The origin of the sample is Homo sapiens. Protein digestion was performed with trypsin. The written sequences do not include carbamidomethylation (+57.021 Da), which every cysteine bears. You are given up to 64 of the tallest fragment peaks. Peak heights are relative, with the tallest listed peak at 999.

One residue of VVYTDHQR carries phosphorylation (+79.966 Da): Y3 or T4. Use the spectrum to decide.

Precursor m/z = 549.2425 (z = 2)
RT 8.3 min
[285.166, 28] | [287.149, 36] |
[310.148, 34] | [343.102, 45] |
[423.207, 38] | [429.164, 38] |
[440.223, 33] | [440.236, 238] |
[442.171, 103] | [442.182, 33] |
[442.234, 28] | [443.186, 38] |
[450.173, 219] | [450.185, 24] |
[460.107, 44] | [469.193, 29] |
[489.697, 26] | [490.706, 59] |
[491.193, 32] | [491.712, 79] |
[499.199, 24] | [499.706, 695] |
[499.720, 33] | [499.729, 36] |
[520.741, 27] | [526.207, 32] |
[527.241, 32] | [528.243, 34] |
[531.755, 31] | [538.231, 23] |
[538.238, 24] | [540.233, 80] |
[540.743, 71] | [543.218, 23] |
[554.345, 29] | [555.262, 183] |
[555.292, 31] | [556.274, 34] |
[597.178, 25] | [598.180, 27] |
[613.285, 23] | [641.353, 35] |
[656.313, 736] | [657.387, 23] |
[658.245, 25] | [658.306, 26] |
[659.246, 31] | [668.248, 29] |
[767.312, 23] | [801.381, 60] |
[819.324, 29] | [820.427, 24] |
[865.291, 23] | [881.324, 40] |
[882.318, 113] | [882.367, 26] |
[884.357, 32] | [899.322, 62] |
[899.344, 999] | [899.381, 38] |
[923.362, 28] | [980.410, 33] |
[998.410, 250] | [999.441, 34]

Ion evidence (b3 at 442.171 and y5 at 656.313) fits Y3, not T4. The modification is assigned to Y3: VVY[Phospho]TDHQR.

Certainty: very strong, 99%
Peak identities:
440.236 y3
555.262 y4
656.313 y5
899.344 y6
450.173 y6++
998.410 y7
499.706 y7++
442.171 b3
543.218 b4
658.245 b5
923.362 b7
285.166 y2-H2O
423.207 y3-NH3
538.238 y4-NH3
881.324 y6-H2O
882.318 y6-NH3
980.410 y7-H2O
490.706 y7-H2O++
491.193 y7-NH3++
540.233 p-H2O++
343.102 internal VY[Phospho]